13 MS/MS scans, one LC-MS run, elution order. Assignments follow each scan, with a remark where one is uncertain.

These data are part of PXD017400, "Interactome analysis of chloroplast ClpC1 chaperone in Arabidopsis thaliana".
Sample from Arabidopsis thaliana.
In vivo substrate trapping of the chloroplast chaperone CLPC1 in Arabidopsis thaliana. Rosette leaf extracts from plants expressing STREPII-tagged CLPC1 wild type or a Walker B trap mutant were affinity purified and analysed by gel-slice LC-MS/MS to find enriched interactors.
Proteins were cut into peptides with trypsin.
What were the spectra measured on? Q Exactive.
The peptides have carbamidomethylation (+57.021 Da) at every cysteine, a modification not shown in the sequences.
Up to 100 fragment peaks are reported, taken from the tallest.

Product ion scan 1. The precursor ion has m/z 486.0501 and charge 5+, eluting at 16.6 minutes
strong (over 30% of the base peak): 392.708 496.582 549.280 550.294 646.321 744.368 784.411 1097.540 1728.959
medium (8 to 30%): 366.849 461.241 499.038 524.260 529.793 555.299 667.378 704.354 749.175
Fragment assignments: y4 (550.294) | y6 +PH (784.411) | y6^2 (392.708) | y9 +PSE (1097.540) | y9^2 (549.280) | y11^2 +GH (646.321) | y13^2 +PV (744.368) | y13^3 (496.582) | b9-H2O^2 (461.241)
Shortlist:
1. ATAHKLESTPVGHPSEPHFQQK, 60%

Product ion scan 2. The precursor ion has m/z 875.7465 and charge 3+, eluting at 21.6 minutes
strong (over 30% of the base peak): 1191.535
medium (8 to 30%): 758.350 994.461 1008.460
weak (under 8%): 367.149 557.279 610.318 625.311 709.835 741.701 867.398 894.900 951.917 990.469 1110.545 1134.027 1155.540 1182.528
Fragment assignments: y6 (610.318) | y11 (1110.545) | b14^2 (758.350) | b17^2 +GSE (894.900) | b18^2 +N (951.917) | b19^2 +L (1008.460) | b22^2 +PPG (1134.027) | b23^2 +D (1191.535) | b23-H2O^2 (1182.528)
Shortlist:
1. (+42.01)-ASSDERPGAYPARDGSENLPPGDPK, 90%
PTMs: acetylation on the N-terminus
Mass error: +2.8 ppm
Matched intensity: 82%
Bond coverage: 6 of 24

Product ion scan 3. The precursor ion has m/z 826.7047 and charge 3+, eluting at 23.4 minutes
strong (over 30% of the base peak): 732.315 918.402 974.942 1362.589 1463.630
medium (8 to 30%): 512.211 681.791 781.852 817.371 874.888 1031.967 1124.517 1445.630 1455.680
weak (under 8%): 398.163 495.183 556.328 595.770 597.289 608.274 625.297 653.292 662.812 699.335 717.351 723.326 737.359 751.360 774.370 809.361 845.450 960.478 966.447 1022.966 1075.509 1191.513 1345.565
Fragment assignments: y7 (845.450) | y8 +D (960.478) | y9 +D (1075.509) | y10^2 +D (595.770) | y11^2 +D (653.292) | y12 +G (1362.589) | y12^2 (681.791) | y13 +T (1463.630) | y13^2 (732.315) | y14^2 +V (781.852) | y15^2 +A (817.371) | y16^2 +D (874.888) | y17^2 +S (918.402) | y18^2 +I (974.942) | y19^2 +N (1031.967) | y21^2 +GQ (1124.517) | y12-NH3 (1345.565) | y13-H2O (1445.630) | y19-H2O^2 (1022.966) | b4-H2O (398.163) | b5-H2O (512.211) | b6-H2O (625.297)
Shortlist:
1. ETGQNISDAVTGDDDDGRIQEDK, 99%
PTMs: none
Mass error: +5.4 ppm
Matched intensity: 89%
Bond coverage: 14 of 22
From protein: AT3g15280/K7L4_8 (At3g15280, Q9LDN8)

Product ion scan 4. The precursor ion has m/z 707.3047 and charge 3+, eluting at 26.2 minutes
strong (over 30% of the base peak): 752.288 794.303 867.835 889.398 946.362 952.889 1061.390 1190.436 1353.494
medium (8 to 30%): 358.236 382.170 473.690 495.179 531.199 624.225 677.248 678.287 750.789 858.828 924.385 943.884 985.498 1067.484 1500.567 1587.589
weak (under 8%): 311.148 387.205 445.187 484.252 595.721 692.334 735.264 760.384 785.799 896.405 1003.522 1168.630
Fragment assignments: y3 +CCR (495.179) | y4 +E (624.225) | y5 +Q (752.288) | y7 +GH (946.362) | y7^2 (473.690) | y8 +D (1061.390) | y8^2 (531.199) | y9 +E (1190.436) | y9^2 (595.721) | y10 +Y (1353.494) | y10^2 (677.248) | y11 +F (1500.567) | y11^2 (750.789) | y12 +S (1587.589) | y12^2 (794.303) | y13^2 +F (867.835) | y14^2 +L (924.385) | y15^2 +G (952.889) | y5-NH3 (735.264) | y12-NH3^2 (785.799) | y13-H2O^2 (858.828) | y15-H2O^2 (943.884)
Shortlist:
1. SKGLFSFYEDGHQECCR, 99%
PTMs: only the fixed ones
Mass error: +1.7 ppm
Matched intensity: 85%
Bond coverage: 12 of 16

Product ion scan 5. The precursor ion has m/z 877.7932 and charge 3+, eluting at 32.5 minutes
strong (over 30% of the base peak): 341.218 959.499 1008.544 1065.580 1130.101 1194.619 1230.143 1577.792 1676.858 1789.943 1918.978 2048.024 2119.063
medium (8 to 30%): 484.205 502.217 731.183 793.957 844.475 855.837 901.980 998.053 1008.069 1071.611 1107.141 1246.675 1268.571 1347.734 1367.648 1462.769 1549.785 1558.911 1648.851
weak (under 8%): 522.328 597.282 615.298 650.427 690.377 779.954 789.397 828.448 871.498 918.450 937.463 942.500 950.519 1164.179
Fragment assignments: y3 +PPK (341.218) | y6 +PLV (650.427) | y14^2 (793.957) | y15^2 +T (844.475) | y16^2 +D (901.980) | y17^2 +D (959.499) | y19^2 +IV (1065.580) | y20^2 +E (1130.101) | y22^2 +AE (1230.143) | b5 (502.217) | b6 +I (615.298) | b22^2 (1194.619) | b5-H2O (484.205) | b6-H2O (597.282) | b15-H2O (1577.792) | b15-H2O^2 (789.397) | b17-H2O^2 (918.450)
Shortlist:
1. TAAEEIVDDTPRPSLEEQPLVPPK, 90%
PTMs: none
Mass error: +5.3 ppm
Matched intensity: 41%
Bond coverage: 11 of 23

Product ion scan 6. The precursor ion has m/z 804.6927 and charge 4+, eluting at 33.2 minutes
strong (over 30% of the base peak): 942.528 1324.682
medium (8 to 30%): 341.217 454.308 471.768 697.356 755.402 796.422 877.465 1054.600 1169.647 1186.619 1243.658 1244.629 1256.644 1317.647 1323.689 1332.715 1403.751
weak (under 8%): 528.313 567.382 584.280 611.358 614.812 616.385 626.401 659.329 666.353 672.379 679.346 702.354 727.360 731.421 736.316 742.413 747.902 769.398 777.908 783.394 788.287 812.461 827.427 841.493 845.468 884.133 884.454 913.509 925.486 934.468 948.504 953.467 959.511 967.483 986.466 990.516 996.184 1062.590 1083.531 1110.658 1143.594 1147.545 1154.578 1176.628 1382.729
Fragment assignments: y6 (731.421) | y7 +N (845.468) | y8 +P (942.528) | y8^2 (471.768) | y9^2 +L (528.313) | y10 +N (1169.647) | y11 +Y (1332.715) | y12 +A (1403.751) | y22^2 (1186.619) | y23^2 +N (1243.658) | b3 +VIQ (341.217) | b4 +L (454.308) | b5 +I (567.382) | y8-NH3 (925.486) | b8-H2O (913.509)
Shortlist:
1. VIQLIYNSGDVKGPQTVAYNLPNDEKIVK, 90%
PTMs: none
Mass error: +5.6 ppm
Matched intensity: 45%
Bond coverage: 12 of 28

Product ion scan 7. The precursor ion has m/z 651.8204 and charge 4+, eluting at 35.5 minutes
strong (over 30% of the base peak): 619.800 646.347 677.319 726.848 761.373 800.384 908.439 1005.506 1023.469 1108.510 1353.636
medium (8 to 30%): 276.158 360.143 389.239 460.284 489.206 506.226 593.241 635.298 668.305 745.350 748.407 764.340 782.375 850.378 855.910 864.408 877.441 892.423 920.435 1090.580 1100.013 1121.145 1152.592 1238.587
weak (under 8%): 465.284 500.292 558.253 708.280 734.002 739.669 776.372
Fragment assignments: y2 +EK (276.158) | y3 +L (389.239) | y4 +A (460.284) | y6 +GE (646.347) | y7 +D (761.373) | y8 +F (908.439) | y9 +D (1023.469) | y11 +SK (1238.587) | y11^2 (619.800) | y12 +D (1353.636) | y12^2 (677.319) | y13^2 +V (726.848) | y14^2 +F (800.384) | y15^2 +Q (864.408) | b6 (748.407) | b7 +E (877.441) | b8 +Q (1005.506) | b9 +F (1152.592) | b19^2 (1108.510) | y12-H2O^2 (668.305) | y15-NH3^2 (855.910) | y16-NH3^2 (920.435) | b19-NH3^2 (1100.013) | int(KDFD) (506.226)
Shortlist:
1. LFKPFDEQFVDSKDFDGEALEK, 99%
PTMs: none
Mass error: +3.6 ppm
Matched intensity: 79%
Bond coverage: 13 of 21

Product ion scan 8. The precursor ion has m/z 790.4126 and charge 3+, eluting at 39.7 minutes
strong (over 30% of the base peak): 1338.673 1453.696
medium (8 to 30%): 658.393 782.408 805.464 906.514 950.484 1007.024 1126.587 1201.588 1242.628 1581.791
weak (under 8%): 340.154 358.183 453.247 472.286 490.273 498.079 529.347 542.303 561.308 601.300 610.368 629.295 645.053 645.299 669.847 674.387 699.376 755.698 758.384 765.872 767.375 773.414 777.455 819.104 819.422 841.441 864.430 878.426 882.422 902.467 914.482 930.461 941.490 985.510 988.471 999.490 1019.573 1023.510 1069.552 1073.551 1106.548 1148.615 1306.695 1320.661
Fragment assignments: y4 (529.347) | y5 +E (658.393) | y6 +F (805.464) | y7 +T (906.514) | y8 +Y (1069.552) | y9 +G (1126.587) | y11 +PD (1338.673) | y11^2 (669.847) | y12 +D (1453.696) | y13 +K (1581.791) | y15^2 +FV (914.482) | b7 (542.303) | y11-H2O (1320.661) | y13-H2O^2 (782.408) | y16-NH3^2 (941.490) | b6-H2O (453.247)
Shortlist:
1. GGGSVIAFVKDPDGYTFELIQR, 90%
PTMs: none
Mass error: +4.1 ppm
Matched intensity: 60%
Bond coverage: 10 of 21

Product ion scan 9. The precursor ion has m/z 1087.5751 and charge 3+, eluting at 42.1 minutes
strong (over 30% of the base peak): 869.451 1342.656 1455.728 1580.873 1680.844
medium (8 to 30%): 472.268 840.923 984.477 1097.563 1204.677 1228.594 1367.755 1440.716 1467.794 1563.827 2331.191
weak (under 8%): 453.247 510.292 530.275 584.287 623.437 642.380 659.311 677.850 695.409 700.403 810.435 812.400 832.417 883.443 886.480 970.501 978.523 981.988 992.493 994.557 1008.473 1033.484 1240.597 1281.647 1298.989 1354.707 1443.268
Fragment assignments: y5 (530.275) | y6 +E (659.311) | y8 +PI (869.451) | y9 +D (984.477) | y11 +MI (1228.594) | y12 +N (1342.656) | y13 +L (1455.728) | y15 +PQ (1680.844) | y15^2 (840.923) | b6 (700.403) | b8 +AD (886.480) | b10 +PN (1097.563) | b12 +KE (1354.707) | b12^2 (677.850) | b13 +I (1467.794) | b14 +I (1580.873) | y15-NH3^2 (832.417) | b14-NH3 (1563.827) | int(PQLN) (453.247) | int(PIIAD) (510.292) | int(PQLNM) (584.287) | int(PNKEII) (695.409)
Shortlist:
1. VNYPIIADPNKEIIPQLNMIDPIENGPSR, 90%
PTMs: none
Mass error: +3.8 ppm
Matched intensity: 79%
Bond coverage: 13 of 28

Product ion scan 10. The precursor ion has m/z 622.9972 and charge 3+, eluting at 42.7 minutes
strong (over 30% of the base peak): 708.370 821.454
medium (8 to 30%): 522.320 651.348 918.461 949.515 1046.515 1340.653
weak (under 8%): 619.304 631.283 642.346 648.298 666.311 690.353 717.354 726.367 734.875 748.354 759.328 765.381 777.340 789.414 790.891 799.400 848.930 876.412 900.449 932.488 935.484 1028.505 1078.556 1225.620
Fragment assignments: y5 (651.348) | y6 +G (708.370) | y7 +I (821.454) | y8 +Q (949.515) | y9 +E (1078.556) | y10 +F (1225.620) | y11 +D (1340.653) | y12^2 +K (734.875) | y13^2 +E (799.400) | y14^2 +V (848.930) | b6 (642.346) | b7 +F (789.414) | b8 +E (918.461) | b9 +Q (1046.515) | y6-H2O (690.353) | y8-NH3 (932.488) | y12-NH3^2 (726.367) | y13-NH3^2 (790.891) | b8-H2O (900.449) | b9-H2O (1028.505)
Shortlist:
1. GLVEKDFEQIGEFLSR, 90%
PTMs: none
Mass error: +9.3 ppm
Matched intensity: 81%
Bond coverage: 10 of 15

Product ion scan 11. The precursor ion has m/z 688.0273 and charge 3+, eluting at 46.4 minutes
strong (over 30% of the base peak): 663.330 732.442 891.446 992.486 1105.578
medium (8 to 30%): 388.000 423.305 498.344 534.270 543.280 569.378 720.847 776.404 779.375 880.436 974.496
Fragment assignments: y6 (663.330) | y7 +L (776.404) | y8 +D (891.446) | y9 +T (992.486) | y10 +I (1105.578) | b5 (543.280) | y9-H2O (974.496)
Shortlist:
1. TQLEALDSVITDLETSAQK, 90%
PTMs: none
Mass error: +6.0 ppm
Matched intensity: 64%
Bond coverage: 6 of 18

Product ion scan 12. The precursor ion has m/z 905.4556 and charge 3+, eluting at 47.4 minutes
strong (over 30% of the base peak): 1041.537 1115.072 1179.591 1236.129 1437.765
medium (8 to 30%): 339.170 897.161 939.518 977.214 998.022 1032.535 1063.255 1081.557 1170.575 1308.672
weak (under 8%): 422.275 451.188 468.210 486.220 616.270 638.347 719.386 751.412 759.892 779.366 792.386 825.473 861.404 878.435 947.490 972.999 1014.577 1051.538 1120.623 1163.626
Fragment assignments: y3 +FKK (422.275) | y5 +SE (638.347) | y9 (1081.557) | y12 +KEV (1437.765) | y12^2 (719.386) | y16^2 (947.490) | y17^2 +T (998.022) | y18^2 +S (1041.537) | y19^2 +F (1115.072) | y20^2 +E (1179.591) | y21^2 +L (1236.129) | b4 (486.220) | y18-H2O^2 (1032.535) | y20-H2O^2 (1170.575) | b3-H2O (339.170) | b4-H2O (468.210) | b5-NH3 (616.270)
Shortlist:
1. ENLEFSTDELVKEVENSISEFKK, 99%
PTMs: none
Mass error: +4.3 ppm
Matched intensity: 72%
Bond coverage: 10 of 22

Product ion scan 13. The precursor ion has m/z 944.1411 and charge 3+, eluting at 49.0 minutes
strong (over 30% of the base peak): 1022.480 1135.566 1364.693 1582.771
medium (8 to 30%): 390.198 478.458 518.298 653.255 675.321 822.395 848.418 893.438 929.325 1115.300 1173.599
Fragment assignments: y4 (390.198) | y7 +ADV (675.321) | y8 +F (822.395) | y9 +A (893.438) | y10 +E (1022.480) | y11 +I (1135.566) | b4 (518.298) | b13 (1582.771) | b14^2 +I (848.418) | b10-H2O (1173.599)
Shortlist:
1. KLEFPWTTSTYNNIIEAFADVGDAK, 90%
PTMs: none
Mass error: +5.4 ppm
Matched intensity: 76%
Bond coverage: 8 of 24
From protein: Pentatricopeptide repeat-containing protein At3g06430, chloroplastic (EMB2750, Q9SQU6)